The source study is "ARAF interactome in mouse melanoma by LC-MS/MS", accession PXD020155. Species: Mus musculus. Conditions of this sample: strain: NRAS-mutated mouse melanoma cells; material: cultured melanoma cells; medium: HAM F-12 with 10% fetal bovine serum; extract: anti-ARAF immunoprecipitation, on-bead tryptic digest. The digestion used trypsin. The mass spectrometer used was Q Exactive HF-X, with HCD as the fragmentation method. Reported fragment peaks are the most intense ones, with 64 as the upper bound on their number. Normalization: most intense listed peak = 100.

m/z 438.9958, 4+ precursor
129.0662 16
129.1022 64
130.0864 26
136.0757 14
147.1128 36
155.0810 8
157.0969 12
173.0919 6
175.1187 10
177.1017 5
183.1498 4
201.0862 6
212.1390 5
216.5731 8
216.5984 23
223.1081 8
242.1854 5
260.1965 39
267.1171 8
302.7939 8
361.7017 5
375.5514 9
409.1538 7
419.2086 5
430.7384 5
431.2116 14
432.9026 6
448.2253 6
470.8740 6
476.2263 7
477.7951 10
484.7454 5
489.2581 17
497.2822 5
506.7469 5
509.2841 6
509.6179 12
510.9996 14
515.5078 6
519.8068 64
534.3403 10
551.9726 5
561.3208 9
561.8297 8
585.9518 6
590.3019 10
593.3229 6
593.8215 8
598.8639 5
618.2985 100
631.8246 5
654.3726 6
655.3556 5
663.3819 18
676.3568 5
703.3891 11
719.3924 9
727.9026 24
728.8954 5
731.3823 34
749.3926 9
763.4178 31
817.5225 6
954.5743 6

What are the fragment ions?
{"y1 +K": 147.1128, "y7": 817.5225, "y8 +H": 954.5743, "y8++": 477.7951, "y9++ +L": 534.3403, "y10++ +E": 598.8639, "y11++ +E": 663.3819, "y12++ +E": 727.9026, "y13++ +A": 763.4178, "y13+++": 509.2841, "y15+++ +GA": 551.9726, "b2 +VG": 157.0969, "y1-NH3": 130.0864, "y11-H2O++": 654.3726, "y12-NH3++": 719.3924, "a2": 129.1022}

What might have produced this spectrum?
VGAAEEELHKSRVTVK
Posterior probability: 0.99

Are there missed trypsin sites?
Total missed: 2 (after K10 and R12).

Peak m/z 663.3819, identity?
m/z 663.3819 represents y11++, namely the last 11 residues (EELHKSRVTVK), charge 2+.